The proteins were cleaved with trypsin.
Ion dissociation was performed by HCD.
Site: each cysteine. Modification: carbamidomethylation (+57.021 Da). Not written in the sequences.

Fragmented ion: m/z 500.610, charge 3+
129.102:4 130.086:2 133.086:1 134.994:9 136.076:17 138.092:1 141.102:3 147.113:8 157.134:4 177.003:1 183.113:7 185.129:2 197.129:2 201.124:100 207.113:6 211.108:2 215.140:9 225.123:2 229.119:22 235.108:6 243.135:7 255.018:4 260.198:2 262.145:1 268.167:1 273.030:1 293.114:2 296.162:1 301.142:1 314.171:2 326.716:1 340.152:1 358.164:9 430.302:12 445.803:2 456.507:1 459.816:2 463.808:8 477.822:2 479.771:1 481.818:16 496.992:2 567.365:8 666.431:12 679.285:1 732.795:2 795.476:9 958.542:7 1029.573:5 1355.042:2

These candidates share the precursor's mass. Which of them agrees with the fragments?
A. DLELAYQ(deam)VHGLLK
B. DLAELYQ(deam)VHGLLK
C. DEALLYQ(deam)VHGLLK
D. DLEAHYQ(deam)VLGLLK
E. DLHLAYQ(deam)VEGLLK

Answer: A

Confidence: 0.99
Peak identities: 201.124 a2+, 229.119 b2+, 136.076 immonium Y, 430.302 y4+, 666.431 y6+, 795.476 y7+, 215.140 LE-CO internal, 358.164 b3+, 567.365 y5+, 147.113 y1+, 243.135 LE internal, 958.542 y8+, 207.113 AY-CO internal, 235.108 AY internal, 1029.573 y9+, 157.134 LA-CO internal, 129.102 y1-H2O+, 225.123 LE-H2O internal, 293.114 YQ(deam) internal, 185.129 LA internal, 130.086 y1-NH3+, 260.198 y2+, 314.171 ELA internal, 211.108 b2-H2O+, 296.162 ELA-H2O internal, 340.152 b3-H2O+, 479.771 y8++